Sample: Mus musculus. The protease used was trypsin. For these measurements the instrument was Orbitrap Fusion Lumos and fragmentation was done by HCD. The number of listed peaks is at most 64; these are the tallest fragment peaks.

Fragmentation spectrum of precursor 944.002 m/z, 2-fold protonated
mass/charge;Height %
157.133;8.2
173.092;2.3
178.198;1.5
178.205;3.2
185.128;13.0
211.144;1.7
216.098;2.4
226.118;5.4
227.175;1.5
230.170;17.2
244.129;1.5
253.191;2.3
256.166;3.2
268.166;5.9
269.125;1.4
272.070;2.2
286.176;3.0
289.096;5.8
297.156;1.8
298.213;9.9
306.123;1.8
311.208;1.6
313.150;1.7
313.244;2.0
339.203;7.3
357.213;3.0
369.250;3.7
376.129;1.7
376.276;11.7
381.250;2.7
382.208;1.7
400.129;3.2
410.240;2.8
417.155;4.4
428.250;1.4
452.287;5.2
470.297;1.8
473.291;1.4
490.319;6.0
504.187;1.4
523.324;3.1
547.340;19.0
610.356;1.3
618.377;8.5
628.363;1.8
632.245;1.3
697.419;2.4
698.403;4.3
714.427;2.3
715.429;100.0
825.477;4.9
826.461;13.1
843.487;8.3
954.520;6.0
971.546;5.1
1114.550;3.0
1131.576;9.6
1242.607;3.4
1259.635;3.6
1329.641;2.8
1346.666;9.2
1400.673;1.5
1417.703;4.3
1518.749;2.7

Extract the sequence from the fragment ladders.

Neutral mass 1885.989 Da (precursor m/z 944.002, 2+).

y series, reading in from the C-terminus, initial value water plus a proton (19.018):
y1 376.276: +357.258 = K(+229.16)
y2 490.319: +114.043 = N
y3 547.340: +57.021 = G
y4 618.377: +71.037 = A
y5 715.429: +97.052 = P
y6 843.487: +128.058 = Q
y7 971.546: +128.059 = Q
y8 1131.576: +160.030 = C(+57.02)
y9 1259.635: +128.059 = Q
y10 1346.666: +87.031 = S
y11 1417.703: +71.037 = A
y12 1518.749: +101.046 = T
Spacing between the final y ion and MH+: 368.25 = an unread stretch

b series, reading in from the N-terminus, initial value a proton (1.007):
b2 185.128: +184.121 = a gap consistent with A + L/I
b3 298.213: +113.085 = L/I
b4 369.250: +71.037 = A
b5 470.297: +101.047 = T
b7 628.363: +158.066 = a gap consistent with A + S, or G + T

Result: (184.121 Da)LATASQC[Carbamidomethyl]QQPAGNK[TMT6plex], incomplete where a mass is shown. I and L are not distinguished.

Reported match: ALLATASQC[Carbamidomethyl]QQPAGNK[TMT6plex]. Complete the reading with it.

The gap of 184.121 is AL, calculated 184.121.
Its calculated mass is 1885.988 Da, and the precursor gives 1885.989.

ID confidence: firm
Explained peaks: a2 = 157.133, int(AT) = 173.092, b2 = 185.128, int(SQ) = 216.098, int(QP) = 226.118, int(LL) = 227.175, intact tag = 230.170, int(ATA) = 244.129, int(LAT-H2O) = 268.166, int(LAT) = 286.176, int(QC[Carbamidomethyl]) = 289.096, int(QPA) = 297.156, b3 = 298.213, int(LATA) = 357.213, b4 = 369.250, int(SQC[Carbamidomethyl]) = 376.129, y1 = 376.276, int(QC[Carbamidomethyl]Q) = 417.155, b5-H2O = 452.287, b5 = 470.297, y2-NH3 = 473.291, y2 = 490.319, int(SQC[Carbamidomethyl]Q) = 504.187, b6-H2O = 523.324, y3 = 547.340, b7-H2O = 610.356, y4 = 618.377, b7 = 628.363, y5-NH3 = 698.403, y5 = 715.429, y6-NH3 = 826.461, y6 = 843.487, y7-NH3 = 954.520, y7 = 971.546, y8-NH3 = 1114.550, y8 = 1131.576, y9-NH3 = 1242.607, y9 = 1259.635, y10-NH3 = 1329.641, y10 = 1346.666, y11-NH3 = 1400.673, y11 = 1417.703, y12 = 1518.749